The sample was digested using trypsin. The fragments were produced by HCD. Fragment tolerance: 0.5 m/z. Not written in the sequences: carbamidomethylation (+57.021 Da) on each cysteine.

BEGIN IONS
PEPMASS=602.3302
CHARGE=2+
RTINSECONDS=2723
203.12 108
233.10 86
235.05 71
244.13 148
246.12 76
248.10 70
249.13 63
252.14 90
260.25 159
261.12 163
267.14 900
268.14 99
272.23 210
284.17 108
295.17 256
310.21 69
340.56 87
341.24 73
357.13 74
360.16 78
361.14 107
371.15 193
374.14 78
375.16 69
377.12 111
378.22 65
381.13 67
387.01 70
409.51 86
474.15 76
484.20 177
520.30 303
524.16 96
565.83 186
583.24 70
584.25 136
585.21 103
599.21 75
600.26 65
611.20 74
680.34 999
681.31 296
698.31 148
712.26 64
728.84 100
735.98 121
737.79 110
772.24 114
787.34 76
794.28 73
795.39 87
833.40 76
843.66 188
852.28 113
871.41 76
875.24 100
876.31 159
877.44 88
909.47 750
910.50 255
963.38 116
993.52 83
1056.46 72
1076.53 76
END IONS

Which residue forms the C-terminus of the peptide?
R, that is, arginine.

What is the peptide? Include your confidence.
FFGGDPVLVPR
ID confidence: confident

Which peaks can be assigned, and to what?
{"267.14": "a2", "272.23": "y2", "295.17": "b2", "340.56": "y6²⁺", "371.15": "y3", "381.13": "a4", "484.20": "y4", "524.16": "b5", "583.24": "y5", "680.34": "y6", "681.31": "y6 13C", "795.39": "y7", "833.40": "b8", "852.28": "y8", "909.47": "y9", "910.50": "y9 13C", "1056.46": "y10"}

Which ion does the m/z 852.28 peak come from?
The ion y8 gives the peak at m/z 852.28; it corresponds to the last 8 residues (GDPVLVPR), charge 1+.

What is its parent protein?
Glucosamine-6-phosphate deaminase 2 (gamA, O31458), residues 168 to 178.